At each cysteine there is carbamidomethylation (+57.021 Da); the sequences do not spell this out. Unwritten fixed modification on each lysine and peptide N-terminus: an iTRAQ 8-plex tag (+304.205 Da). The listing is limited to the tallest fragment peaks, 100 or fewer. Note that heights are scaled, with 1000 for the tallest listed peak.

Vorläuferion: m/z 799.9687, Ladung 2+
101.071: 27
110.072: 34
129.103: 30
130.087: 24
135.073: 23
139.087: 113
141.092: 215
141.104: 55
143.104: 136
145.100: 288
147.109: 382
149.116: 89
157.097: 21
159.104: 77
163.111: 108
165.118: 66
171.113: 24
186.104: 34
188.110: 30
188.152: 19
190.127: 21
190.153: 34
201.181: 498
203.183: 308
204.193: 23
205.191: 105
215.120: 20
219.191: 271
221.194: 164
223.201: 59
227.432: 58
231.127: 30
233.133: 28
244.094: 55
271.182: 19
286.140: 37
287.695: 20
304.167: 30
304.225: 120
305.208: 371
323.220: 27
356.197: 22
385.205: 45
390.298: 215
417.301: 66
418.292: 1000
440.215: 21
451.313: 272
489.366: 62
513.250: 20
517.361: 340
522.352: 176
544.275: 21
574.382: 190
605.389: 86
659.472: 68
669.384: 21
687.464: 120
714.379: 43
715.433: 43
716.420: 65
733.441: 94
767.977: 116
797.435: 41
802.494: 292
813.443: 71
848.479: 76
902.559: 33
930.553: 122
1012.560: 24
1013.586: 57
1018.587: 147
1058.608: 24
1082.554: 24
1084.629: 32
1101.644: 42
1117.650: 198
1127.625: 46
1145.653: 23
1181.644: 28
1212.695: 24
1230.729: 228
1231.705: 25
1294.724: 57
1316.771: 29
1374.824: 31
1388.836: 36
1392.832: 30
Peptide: IVGLDQM[Oxidation]AK
How sure: 0.99
Modifications: oxidation on M7
Theoretical neutral mass: 1597.9323 Da
Matched intensity: 44%
Cleavages seen: 8 of 8
Order not shown by the fragments: none
Matched peaks: Imm-Q = 101.071; int GLD = 286.140; tag ion = 305.208; int VGLD = 385.205; a_1 = 390.298; b_1 = 418.292; y_1 = 451.313; a_2 = 489.366; b_2 = 517.361; y_2 = 522.352; b_3 = 574.382; y_3-CH4SO = 605.389; a_4 = 659.472; y_3 = 669.384; b_4 = 687.464; y_4-CH4SO = 733.441; y_4 = 797.435; b_5 = 802.494; a_6 = 902.559; b_6 = 930.553; b_7-CH4SO = 1013.586; y_8-CH4SO = 1117.650; y_8 = 1181.644

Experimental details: The sample under study is from Capra hircus. Digested with trypsin. Tandem mass spectra were obtained on Q Exactive HF.